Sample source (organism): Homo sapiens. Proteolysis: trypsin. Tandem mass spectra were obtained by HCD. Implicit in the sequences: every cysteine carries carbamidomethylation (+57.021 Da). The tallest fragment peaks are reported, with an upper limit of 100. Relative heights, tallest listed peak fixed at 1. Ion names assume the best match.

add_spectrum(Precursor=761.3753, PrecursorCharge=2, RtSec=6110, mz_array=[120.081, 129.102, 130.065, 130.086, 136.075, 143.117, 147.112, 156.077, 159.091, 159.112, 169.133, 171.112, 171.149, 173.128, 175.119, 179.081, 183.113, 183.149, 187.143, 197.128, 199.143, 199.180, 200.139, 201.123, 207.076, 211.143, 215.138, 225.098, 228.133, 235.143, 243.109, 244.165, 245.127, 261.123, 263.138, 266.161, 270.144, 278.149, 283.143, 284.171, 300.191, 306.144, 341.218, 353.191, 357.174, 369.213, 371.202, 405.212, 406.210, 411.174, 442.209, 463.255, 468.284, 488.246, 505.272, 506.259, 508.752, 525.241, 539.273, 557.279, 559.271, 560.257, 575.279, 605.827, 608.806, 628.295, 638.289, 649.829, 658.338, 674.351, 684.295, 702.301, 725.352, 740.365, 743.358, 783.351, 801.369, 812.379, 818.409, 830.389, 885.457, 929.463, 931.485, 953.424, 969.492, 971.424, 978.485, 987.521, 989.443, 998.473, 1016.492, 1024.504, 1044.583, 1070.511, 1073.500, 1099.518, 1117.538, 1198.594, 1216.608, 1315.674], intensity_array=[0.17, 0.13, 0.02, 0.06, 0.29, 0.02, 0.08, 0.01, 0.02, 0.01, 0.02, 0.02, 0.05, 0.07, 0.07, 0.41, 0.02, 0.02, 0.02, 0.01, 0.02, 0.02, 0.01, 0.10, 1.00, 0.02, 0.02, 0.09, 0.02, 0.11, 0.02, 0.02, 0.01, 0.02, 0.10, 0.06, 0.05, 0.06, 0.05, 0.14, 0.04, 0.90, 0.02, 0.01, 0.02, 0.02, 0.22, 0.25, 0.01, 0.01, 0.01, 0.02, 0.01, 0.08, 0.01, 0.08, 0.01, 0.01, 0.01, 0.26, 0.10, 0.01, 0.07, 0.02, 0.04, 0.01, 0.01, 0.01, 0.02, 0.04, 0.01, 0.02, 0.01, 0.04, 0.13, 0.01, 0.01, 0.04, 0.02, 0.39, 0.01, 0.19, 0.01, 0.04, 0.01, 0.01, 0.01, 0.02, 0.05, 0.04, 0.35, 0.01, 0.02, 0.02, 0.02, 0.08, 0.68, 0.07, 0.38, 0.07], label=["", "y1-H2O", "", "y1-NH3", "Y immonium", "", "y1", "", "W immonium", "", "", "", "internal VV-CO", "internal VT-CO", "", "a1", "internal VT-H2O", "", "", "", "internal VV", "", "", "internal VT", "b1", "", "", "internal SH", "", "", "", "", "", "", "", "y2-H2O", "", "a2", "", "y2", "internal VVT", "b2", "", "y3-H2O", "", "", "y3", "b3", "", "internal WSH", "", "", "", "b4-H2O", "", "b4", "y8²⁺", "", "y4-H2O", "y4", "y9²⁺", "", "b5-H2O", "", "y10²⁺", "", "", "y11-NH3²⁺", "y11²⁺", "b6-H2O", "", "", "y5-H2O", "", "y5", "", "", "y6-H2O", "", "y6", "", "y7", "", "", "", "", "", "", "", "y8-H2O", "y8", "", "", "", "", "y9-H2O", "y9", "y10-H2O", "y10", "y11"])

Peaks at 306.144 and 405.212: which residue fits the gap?
The difference is 99.068, which corresponds to valine (V), residue mass 99.068.

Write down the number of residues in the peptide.
The peptide is 12 residues long.

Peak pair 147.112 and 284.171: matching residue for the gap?
A difference of 137.059 is observed; it matches histidine (H), residue mass 137.059.

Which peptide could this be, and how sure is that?
[+43.0058]-YVVTSVSWWSHK
Probability correct: 99%
Also possible: none close

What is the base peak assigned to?
The identity of the m/z 207.076 peak is b1: the first residue (Y), charge 1+.

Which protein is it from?
Eukaryotic translation initiation factor 3 subunit B (EIF3B, P55884), residues 665 to 676.

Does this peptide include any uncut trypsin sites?
It has none.

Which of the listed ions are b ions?
b1, b2, b3 and b4.